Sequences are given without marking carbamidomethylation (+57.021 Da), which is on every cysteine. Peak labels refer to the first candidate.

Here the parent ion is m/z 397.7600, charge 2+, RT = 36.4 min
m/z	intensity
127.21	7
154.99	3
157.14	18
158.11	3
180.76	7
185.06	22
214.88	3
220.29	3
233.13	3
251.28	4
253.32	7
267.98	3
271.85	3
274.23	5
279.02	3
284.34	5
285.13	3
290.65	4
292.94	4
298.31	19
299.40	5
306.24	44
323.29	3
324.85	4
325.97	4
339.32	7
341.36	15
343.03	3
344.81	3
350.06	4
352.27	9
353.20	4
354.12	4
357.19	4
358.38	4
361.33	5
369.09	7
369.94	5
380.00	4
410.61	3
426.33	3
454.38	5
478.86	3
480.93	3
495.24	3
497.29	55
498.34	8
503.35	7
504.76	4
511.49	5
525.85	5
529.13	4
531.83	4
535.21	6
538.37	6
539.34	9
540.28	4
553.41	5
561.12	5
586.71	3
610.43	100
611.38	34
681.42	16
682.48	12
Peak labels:
- 610.43: y6
- 497.29: y5
- 611.38: y6 isotope
- 185.06: b2
- 298.31: b3
- 157.14: a2
- 681.42: y7
- 341.36: y3 or y7^2
- 498.34: y5 isotope
- 454.38: b5
Candidate peptides:
  IAIVGPPK (confidence 0.95)
PTMs: none; Elemental formula: C38H67N9O9; Monoisotopic mass: 793.5062 Da; Mass error: -0.9 ppm; Cleavages seen: 4 of 7; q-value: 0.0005; Source protein: Adenylate kinase 9 (AK9, A0A8V0YPK2); Protein positions: 1294-1301; Organism: Gallus gallus; Observed mass: 793.505 Da; Stretches of unproven order: V4-G5, P6-K8

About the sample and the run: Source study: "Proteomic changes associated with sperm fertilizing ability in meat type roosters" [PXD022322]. Source organism: Gallus gallus. Proteolytic enzyme: trypsin. What were the spectra measured on? LTQ Orbitrap Velos. Fragments were measured at unit resolution, so match them within 0.5 m/z.